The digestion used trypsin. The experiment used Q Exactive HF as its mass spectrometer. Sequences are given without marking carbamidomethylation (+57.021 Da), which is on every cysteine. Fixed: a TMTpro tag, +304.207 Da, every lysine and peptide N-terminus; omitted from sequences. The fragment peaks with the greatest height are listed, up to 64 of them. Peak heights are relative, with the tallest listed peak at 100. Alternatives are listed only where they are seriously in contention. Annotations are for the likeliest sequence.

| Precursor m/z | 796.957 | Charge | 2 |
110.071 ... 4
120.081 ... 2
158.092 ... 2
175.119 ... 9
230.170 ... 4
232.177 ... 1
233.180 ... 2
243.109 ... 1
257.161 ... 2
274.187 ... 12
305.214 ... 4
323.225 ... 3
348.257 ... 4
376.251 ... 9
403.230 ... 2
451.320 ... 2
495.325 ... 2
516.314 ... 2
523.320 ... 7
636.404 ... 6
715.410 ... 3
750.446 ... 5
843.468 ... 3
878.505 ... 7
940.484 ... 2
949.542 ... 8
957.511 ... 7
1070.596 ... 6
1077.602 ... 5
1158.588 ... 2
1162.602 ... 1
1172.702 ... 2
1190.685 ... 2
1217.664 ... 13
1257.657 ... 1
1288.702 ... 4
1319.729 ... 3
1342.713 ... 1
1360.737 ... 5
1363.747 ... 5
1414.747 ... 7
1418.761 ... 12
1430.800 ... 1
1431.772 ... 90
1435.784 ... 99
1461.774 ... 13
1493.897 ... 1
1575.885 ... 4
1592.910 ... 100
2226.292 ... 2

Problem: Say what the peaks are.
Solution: 175.119 = y1 +R | 274.187 = y2 +V | 403.230 = y3 +E | 516.314 = y4 +I | 715.410 = y6 +AQ | 843.468 = y7 +Q | 957.511 = y8 +N | 1070.596 = y9 +L | 1217.664 = y10 +F | 376.251 = b1 +A | 523.320 = b2 +F | 636.404 = b3 +L | 750.446 = b4 +N | 878.505 = b5 +Q | 949.542 = b6 +A | 1077.602 = b7 +Q | 1190.685 = b8 +I | 1319.729 = b9 +E | 158.092 = y1-NH3 | 257.161 = y2-NH3 | 940.484 = y8-NH3 | 348.257 = a1 | 495.325 = a2 | 1592.910 = parent | 120.081 = imm. F | 305.214 = cleaved tag

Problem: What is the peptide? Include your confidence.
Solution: AFLNQAQIEVR
Estimated confidence: high, 99%
Competing matches: nothing close

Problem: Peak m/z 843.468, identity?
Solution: The ion y7 accounts for m/z 843.468: the last 7 residues (QAQIEVR), charge 1+.

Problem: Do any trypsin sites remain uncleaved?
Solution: No missed cleavages.

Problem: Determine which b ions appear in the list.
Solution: b1, b2, b3, b4, b5, b6, b7, b8 and b9.

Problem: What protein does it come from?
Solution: Dual specificity tyrosine-phosphorylation-regulated kinase 1A (Dyrk1a, Q63470), residues 195 to 205.